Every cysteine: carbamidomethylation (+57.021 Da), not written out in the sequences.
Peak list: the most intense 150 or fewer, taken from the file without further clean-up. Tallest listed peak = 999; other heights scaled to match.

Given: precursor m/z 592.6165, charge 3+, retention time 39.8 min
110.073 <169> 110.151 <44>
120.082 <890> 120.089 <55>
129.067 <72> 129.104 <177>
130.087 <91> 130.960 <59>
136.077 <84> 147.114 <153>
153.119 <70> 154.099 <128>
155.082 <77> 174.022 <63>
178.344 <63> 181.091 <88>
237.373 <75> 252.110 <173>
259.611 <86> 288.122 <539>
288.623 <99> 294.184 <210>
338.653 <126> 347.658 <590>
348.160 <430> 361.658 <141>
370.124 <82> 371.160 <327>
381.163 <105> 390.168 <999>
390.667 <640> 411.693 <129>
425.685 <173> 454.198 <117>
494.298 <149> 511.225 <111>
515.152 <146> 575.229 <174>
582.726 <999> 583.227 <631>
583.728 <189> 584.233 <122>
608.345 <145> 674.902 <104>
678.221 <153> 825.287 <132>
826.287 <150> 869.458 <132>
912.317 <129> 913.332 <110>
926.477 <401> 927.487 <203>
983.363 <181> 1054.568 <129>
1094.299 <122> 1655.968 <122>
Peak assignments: 147.114 is y1; 294.184 is y2; 494.298 is y4; 608.345 is y5; 869.458 is y7; 926.477 is y8; 252.110 is b2; 259.611 is b4++; 575.229 is b5; 288.122 is b5++; 361.658 is b6++; 390.168 is b7++; 425.685 is b8++; 454.198 is b9++; 511.225 is b10++; 129.104 is y1-H2O; 130.087 is y1-NH3; 371.160 is b3-H2O; 381.163 is b7-H2O++; 129.067 is int. GA; 110.073 is Imm-H; 120.082 is Imm-F; 288.623 is b5++ isotope; 390.667 is b7++ isotope; 927.487 is y8 isotope
Candidate: HNHQ[Deamidated]GFGAGNFNSLFK (confidence 95%)
Modifications: deamidation on Q4
Chemical formula: C80H110N24O23
Intensity explained: 54%
Backbone bonds with an ion: 12 of 15
Protein: 4-hydroxyphenylpyruvate dioxygenase (HPD, P32754)
Residues: 354-369
Taxon: Homo sapiens
Neutral mass: 1774.828 Da
Order taken from the database: H1-N2, H3-Q4, S13-L14

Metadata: Organism of origin: Homo sapiens. Cleavage enzyme: trypsin. MS/MS fragmentation: HCD.